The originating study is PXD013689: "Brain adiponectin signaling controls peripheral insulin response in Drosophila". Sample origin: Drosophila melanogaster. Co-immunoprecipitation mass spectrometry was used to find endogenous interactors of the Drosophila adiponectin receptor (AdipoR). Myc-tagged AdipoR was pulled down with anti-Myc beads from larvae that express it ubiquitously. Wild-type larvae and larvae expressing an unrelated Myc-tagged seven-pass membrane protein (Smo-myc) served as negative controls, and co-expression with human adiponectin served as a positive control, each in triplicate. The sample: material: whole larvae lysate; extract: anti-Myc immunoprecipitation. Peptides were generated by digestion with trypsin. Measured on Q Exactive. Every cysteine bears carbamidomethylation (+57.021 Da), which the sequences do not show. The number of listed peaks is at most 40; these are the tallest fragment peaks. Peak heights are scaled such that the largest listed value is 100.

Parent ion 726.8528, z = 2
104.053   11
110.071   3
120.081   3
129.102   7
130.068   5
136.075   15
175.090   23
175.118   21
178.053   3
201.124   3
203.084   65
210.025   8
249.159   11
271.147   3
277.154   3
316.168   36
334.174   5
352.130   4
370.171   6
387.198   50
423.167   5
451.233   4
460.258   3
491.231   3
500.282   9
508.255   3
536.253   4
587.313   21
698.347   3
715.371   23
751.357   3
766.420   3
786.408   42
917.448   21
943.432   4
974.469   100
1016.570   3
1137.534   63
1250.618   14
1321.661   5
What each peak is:
- 175.118: y1
- 387.198: y3
- 500.282: y4
- 587.313: y5
- 715.371: y6
- 786.408: y7
- 917.448: y8
- 974.469: y9
- 1137.534: y10
- 1250.618: y11
- 1321.661: y12
- 203.084: b2
- 316.168: b3
- 536.253: b5
- 370.171: y3-NH3
- 698.347: y6-NH3
- 175.090: a2
- 508.255: a5
- 201.124: internal SI
- 249.159: internal LY-CO
- 277.154: internal LY
- 334.174: internal LYG
- 352.130: internal YGM
- 423.167: internal YGMA
- 104.053: immonium M
- 136.075: immonium Y
Assignment: MALYGMAQSIPDR (0.99)
Formula: C62H101N17O19S2; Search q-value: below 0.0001; Source protein: Sphingosine-1-phosphate lyase (Sply, Q9V7Y2); Protein's organism: Drosophila melanogaster; Precursor neutral mass: 1451.691 Da; Order not shown by the fragments: P11-D12